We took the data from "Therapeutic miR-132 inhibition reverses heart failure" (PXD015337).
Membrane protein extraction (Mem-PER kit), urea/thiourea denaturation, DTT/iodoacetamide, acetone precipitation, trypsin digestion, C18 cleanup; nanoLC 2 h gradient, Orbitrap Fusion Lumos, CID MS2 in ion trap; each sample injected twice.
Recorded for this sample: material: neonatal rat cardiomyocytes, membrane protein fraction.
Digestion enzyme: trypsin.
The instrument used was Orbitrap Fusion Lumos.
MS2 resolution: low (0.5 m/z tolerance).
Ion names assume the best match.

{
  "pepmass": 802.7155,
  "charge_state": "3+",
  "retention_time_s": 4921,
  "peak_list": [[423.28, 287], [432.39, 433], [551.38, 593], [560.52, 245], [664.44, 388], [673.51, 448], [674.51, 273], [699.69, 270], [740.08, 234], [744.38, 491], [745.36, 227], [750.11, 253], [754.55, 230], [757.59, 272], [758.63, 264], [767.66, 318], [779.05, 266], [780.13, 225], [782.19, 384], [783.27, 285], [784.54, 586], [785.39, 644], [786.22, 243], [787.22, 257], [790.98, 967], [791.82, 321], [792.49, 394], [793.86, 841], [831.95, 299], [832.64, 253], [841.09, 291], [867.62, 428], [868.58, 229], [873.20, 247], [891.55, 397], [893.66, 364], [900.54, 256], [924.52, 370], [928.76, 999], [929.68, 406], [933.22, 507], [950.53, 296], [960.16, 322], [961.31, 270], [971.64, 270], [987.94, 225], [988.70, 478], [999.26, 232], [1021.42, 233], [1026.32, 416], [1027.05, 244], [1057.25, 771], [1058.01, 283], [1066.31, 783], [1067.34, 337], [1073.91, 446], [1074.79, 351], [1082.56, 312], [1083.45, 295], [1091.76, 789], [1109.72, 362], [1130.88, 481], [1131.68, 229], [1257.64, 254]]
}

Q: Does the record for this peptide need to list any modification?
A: None.

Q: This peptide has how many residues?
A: Its length is 21 residues.

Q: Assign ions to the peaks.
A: 423.28: y3, 551.38: y4, 664.44: y5, 792.49: y6, 893.66: y7, 831.95: y13^2, 1082.56: y19^2, 744.38: b8, 891.55: b9, 757.59: b14^2, 928.76: b17^2, 1057.25: b19^2, 1130.88: b20^2, 745.36: b8 13C

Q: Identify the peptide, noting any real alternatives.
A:
#1 LEGGSSNVFSMFEQTQIQEFK	0.99

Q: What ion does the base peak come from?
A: m/z 928.76 is due to b17^2, that is, the first 17 residues (LEGGSSNVFSMFEQTQI), charge 2+.

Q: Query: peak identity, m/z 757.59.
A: The identity of the m/z 757.59 peak is b14^2: the first 14 residues (LEGGSSNVFSMFEQ), charge 2+.

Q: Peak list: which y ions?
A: y3, y4, y5, y6, y7, y13 and y19.